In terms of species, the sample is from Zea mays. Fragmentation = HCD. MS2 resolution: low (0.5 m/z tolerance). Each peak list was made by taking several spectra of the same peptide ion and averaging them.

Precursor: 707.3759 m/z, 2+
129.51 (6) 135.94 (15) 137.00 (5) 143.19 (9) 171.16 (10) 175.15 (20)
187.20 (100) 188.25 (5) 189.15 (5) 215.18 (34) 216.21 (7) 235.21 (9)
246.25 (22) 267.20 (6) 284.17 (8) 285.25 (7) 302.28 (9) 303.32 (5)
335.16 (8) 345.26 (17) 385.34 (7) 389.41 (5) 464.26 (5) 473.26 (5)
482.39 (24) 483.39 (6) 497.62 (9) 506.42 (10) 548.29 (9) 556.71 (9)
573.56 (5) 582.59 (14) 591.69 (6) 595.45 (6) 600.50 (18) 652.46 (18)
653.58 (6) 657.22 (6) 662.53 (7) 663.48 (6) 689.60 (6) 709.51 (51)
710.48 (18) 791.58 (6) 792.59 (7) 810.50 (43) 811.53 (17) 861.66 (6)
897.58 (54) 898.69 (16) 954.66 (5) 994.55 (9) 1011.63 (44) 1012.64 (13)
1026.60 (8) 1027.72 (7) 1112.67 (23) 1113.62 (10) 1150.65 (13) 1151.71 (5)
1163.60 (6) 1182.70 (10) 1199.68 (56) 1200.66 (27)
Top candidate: TLSTNSTGGLHVAR
Certainty: confident, 99%
Modifications: none; Calculated mass: 1412.7372 Da; Cleavages seen: 12 of 13; Order taken from the database: T1-L2
Peak annotations: {"175.15": "y_1+", "187.20": "a_2+", "215.18": "b_2+", "246.25": "y_2+", "284.17": "b_3-H2O+", "302.28": "b_3+", "345.26": "y_3+", "385.34": "b_4-H2O+", "464.26": "y_4-H2O+", "482.39": "y_4+", "483.39": "y_4+ isotope", "506.42": "y_10++", "595.45": "y_5+", "600.50": "y_12++", "652.46": "y_6+", "653.58": "y_6+ isotope", "709.51": "y_7+", "710.48": "y_7+ isotope", "792.59": "y_8-H2O+", "810.50": "y_8+", "811.53": "y_8+ isotope", "897.58": "y_9+", "898.69": "y_9+ isotope", "994.55": "y_10-NH3+", "1011.63": "y_10+", "1012.64": "y_10+ isotope", "1112.67": "y_11+", "1113.62": "y_11+ isotope", "1150.65": "b_12-H2O+", "1182.70": "y_12-NH3+", "1199.68": "y_12+", "1200.66": "y_12+ isotope"}